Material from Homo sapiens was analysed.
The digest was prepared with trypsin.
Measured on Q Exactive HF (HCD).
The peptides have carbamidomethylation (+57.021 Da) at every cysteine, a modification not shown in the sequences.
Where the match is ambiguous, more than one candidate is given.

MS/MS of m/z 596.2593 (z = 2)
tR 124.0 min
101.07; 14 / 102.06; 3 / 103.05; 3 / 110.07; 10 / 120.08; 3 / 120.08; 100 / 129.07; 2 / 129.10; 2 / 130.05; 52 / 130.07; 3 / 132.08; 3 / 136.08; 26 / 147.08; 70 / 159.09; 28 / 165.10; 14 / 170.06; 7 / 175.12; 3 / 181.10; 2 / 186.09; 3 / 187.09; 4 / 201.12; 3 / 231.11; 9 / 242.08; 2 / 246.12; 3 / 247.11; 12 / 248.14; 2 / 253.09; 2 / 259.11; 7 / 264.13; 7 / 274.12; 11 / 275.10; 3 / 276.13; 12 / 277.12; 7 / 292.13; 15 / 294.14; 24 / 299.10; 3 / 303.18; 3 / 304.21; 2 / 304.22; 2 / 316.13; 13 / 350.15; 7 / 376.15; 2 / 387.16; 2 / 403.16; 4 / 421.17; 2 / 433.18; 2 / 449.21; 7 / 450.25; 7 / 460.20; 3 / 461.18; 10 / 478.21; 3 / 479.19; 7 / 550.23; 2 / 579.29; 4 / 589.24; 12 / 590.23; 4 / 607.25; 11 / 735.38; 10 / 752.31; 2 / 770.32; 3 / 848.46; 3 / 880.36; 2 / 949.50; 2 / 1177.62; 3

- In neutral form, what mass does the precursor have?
  Take the m/z, subtract 1.00728, multiply what remains by 2, and you get 1190.504 Da.

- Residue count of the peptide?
  The peptide is 8 residues long.

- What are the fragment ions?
  y1: 147.08
y2: 294.14
b2: 292.13
b3: 478.21
b4: 607.25
b5: 770.32
y1-H2O: 129.07
y1-NH3: 130.05
y2-H2O: 276.13
y2-NH3: 277.12
b2-H2O: 274.12
b2-NH3: 275.10
b3-H2O: 460.20
b3-NH3: 461.18
b4-H2O: 589.24
b4-NH3: 590.23
b5-H2O: 752.31
b6-H2O: 880.36
a1: 101.07
a2: 264.13
internal-WE: 316.13
internal-YW: 350.15
internal-EYQ-H2O: 403.16
internal-EYQ: 421.17
internal-YWE: 479.19
immonium E: 102.06
immonium F: 120.08
immonium Y: 136.08
immonium W: 159.09

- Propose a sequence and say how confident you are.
  QYWEYQFQ
Posterior probability: 99%
Also possible: none found

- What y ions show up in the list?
  y1 and y2.

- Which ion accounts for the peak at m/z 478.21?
  m/z 478.21 is labelled b3, which refers to the first 3 residues (QYW), charge 1+.